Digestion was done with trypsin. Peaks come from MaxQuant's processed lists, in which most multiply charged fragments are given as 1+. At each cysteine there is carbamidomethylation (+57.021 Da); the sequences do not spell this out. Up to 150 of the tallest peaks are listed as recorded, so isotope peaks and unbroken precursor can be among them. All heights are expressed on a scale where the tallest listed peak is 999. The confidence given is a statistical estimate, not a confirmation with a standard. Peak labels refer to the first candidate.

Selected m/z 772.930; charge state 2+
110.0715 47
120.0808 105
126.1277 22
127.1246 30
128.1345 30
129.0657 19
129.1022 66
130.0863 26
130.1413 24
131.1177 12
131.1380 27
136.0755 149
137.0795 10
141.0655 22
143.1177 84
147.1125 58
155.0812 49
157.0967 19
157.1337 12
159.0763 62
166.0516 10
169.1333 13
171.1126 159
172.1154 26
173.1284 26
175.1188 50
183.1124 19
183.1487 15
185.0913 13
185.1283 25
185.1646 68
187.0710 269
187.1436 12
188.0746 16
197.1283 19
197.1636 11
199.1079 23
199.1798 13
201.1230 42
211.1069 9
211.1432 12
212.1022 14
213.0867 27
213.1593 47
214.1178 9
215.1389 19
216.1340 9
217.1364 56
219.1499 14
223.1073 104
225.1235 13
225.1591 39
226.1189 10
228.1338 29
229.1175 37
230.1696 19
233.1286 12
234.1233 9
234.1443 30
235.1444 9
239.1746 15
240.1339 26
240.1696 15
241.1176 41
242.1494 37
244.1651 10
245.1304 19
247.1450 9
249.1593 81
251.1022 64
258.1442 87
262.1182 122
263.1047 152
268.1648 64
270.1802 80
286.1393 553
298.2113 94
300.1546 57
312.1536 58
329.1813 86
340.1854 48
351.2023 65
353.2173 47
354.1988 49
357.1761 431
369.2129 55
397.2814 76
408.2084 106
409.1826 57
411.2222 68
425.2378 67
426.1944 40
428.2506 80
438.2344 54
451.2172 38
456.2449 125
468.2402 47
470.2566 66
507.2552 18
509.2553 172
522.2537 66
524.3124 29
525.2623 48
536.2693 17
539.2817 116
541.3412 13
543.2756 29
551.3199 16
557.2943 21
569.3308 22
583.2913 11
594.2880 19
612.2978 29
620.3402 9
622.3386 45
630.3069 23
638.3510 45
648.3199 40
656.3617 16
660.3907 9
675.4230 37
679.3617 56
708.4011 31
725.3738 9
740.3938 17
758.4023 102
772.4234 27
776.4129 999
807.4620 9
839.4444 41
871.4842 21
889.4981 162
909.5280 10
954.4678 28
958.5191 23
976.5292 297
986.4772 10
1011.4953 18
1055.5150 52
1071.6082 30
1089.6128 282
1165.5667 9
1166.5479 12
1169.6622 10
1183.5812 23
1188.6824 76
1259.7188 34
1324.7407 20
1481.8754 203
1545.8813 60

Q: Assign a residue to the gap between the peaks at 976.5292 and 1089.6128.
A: Between the peaks lies a gap of 113.0836, matching leucine or isoleucine (L/I), for which the residue mass is 113.0841.

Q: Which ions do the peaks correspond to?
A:
147.1125,y1
234.1443,y2
408.2084,y4
509.2553,y5
622.3386,y6
679.3617,y7
776.4129,y8
889.4981,y9
976.5292,y10
1089.6128,y11
1188.6824,y12
1259.7188,y13
187.0710,b2
286.1393,b3
357.1761,b4
456.2449,b5
569.3308,b6
656.3617,b7
129.1022,y1-H2O
130.0863,y1-NH3
216.1340,y2-H2O
758.4023,y8-H2O
871.4842,y9-H2O
958.5191,y10-H2O
1071.6082,y11-H2O
438.2344,b5-H2O
551.3199,b6-H2O
638.3510,b7-H2O
159.0763,a2
258.1442,a3
329.1813,a4
428.2506,a5
143.1177,int. VA-CO
155.0812,int. PG
171.1126,int. VA
173.1284,int. LS-CO
183.1124,int. LS-H2O
183.1487,int. LP-CO
185.1646,int. VL-CO
187.1436,int. LT-CO
197.1283,int. LT-H2O
201.1230,int. LS
211.1069,int. EV-H2O
211.1432,int. LP
213.1593,int. VL
215.1389,int. LT
229.1175,int. EV
268.1648,int. LPG
270.1802,int. VAV
300.1546,int. EVA
369.2129,int. PGLT
543.2756,int. PGLTSS
172.1154,int. VA isotope
188.0746,b2 isotope

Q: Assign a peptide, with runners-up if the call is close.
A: GEVAVLSLPGLTSSSK
Reliability: 0.99

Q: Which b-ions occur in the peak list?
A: b2, b3, b4, b5, b6 and b7.

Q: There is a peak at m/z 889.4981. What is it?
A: Assignment for m/z 889.4981: y9, i.e. the last 9 residues (LPGLTSSSK), charge 1+.

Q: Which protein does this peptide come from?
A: Spectrin beta chain, non-erythrocytic 2 (LOC118267743, A0A9R0DMT1, Spodoptera frugiperda), residues 2274 to 2289; number of other genes with the same peptide: 1.

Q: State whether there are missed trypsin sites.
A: None were missed.